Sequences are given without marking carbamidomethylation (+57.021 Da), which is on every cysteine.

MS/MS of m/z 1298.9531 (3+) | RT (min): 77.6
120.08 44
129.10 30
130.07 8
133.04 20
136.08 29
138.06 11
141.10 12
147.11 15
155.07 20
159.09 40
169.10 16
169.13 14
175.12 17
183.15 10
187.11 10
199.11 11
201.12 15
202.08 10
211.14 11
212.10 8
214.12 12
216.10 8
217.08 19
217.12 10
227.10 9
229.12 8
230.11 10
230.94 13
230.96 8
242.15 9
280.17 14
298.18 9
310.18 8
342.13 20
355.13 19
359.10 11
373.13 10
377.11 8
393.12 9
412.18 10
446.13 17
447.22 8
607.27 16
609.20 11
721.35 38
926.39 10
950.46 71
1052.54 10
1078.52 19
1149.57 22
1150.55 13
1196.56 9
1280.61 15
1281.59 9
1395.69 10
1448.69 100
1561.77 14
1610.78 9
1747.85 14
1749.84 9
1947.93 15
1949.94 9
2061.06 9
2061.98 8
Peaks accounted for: y1 at 175.12, y5 at 607.27, y8 at 950.46, y9 at 1078.52, y10 at 1149.57, y11 at 1280.61, y13 at 1448.69, y14 at 1561.77, y16 at 1747.85, y18 at 1947.93, y19 at 2061.06, b2 at 217.08, b3 at 377.11, b3-H2O at 359.10, b4-H2O at 446.13, b5-H2O at 609.20, int(PA-CO) at 141.10, int(PA) at 169.10, int(IP-CO) at 183.15, int(VS) at 187.11, int(IS) at 201.12, int(IP) at 211.14, int(VN) at 214.12, int(SGA) at 216.10, int(VE) at 229.12, int(GAI) at 242.15, Imm-F at 120.08, Imm-C(cam) at 133.04, Imm-Y at 136.08
Best hit: DTCSYVNVEDVSGAISHLSLGEIPAMAQPFVSSEER, fairly confident
Monoisotopic mass: 3893.8088 Da
Precursor mass error: +7.4 ppm
Matched intensity: 56%
Bonds covered: 13 of 35
Species: Homo sapiens
Observed mass: 3893.837 Da
Order taken from the database: D1-T2, S4-H17, S19-L20, G21-E22, P24-A25, P29-V31, S32-E35

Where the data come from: Biological source: Homo sapiens. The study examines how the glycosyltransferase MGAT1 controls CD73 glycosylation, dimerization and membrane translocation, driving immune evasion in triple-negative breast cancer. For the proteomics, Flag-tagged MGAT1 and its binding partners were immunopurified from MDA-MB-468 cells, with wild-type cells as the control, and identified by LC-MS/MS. NP-40 lysis, anti-Flag M2 immunopurification, 3×Flag peptide elution, on-bead LysC/trypsin digestion, HLB desalting; Evosep LC on CSH C18 column, Q Exactive Plus DDA (top 20, HCD). Experimental condition: strain: MDA-MB-468; material: cell lysate; extract: anti-Flag immunopurification, on-bead digest. Proteins were digested with trypsin. Spectra were recorded on Q Exactive Plus using HCD fragmentation.